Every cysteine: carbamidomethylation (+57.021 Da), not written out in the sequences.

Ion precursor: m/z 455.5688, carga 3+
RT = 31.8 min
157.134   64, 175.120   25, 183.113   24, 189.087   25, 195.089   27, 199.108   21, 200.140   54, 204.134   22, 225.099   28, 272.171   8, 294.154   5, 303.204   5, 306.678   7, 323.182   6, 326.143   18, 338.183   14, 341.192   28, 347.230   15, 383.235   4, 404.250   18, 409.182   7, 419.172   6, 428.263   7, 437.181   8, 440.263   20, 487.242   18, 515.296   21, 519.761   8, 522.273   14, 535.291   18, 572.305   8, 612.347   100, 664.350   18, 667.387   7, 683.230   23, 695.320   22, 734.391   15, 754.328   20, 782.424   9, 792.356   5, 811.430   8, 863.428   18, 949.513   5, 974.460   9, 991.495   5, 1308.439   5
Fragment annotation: 175.120 y(1) | 272.171 y(2) | 428.263 y(4) | 515.296 y(5) | 612.347 y(6) | 306.678 y(6)(2+) | 338.183 int. SHI
Shortlist:
1. GEQTSHIPSGVPR [0.99]
Modified residues: none
Molecular formula: C57H93N19O20
Precursor mass error: +0.1 ppm
Backbone bonds with an ion: 5 of 12
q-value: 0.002
Precursor neutral mass: 1363.685 Da
Termini: one end was not made by the enzyme
Residues the ladder does not order: G1-I7, G10-V11

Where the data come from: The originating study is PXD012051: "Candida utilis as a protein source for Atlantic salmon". organism=Salmo salar. The sample: material: blood plasma. Cleavage enzyme: trypsin. The data come from Q Exactive.